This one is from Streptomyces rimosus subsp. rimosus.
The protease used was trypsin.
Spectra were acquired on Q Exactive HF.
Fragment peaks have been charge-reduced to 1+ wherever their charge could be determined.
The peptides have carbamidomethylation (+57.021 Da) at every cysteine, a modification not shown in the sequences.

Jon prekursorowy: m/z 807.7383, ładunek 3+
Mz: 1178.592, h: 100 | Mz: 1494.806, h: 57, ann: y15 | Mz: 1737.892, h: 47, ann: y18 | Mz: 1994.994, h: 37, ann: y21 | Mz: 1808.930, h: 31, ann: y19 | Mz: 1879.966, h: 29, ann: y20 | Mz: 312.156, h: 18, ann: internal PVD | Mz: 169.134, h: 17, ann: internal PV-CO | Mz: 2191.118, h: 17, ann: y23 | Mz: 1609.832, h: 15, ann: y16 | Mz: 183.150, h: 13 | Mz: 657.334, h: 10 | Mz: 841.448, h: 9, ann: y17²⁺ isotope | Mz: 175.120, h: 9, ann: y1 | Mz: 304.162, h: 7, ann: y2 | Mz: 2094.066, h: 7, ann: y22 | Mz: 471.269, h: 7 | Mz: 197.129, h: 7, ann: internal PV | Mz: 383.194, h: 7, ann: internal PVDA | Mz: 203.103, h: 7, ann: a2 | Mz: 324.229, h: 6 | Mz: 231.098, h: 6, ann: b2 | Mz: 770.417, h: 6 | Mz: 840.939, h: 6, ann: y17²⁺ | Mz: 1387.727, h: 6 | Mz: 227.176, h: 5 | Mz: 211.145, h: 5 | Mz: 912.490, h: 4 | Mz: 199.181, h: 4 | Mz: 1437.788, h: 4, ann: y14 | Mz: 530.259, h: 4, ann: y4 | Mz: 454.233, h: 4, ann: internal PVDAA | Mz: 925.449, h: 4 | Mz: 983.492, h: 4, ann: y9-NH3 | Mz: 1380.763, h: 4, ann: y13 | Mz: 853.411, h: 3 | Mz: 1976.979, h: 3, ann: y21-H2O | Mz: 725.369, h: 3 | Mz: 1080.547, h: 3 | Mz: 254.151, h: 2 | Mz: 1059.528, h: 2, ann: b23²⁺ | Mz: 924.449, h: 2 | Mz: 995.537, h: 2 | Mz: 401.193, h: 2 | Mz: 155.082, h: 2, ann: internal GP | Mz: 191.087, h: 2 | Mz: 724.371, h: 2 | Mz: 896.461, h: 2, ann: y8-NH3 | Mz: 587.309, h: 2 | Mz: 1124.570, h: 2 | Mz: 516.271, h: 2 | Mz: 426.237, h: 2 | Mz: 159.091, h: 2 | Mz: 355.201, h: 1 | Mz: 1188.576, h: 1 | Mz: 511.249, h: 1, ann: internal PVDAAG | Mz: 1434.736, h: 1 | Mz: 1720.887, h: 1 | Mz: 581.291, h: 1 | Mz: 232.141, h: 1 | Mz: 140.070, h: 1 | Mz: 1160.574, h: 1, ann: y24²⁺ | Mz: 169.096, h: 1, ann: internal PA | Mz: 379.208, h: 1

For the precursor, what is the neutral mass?
The neutral mass is 2420.193 Da, from (m/z − 1.00728) × 3.

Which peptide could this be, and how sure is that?
TEPVDAAGADGGPAVISGAVRPEER
Conf.: 99%

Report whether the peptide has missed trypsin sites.
Zero missed sites.

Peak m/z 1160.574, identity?
It is y24²⁺ at m/z 1160.574: the last 24 residues (EPVDAAGADGGPAVISGAVRPEER), charge 2+.

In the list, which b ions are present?
b2 and b23.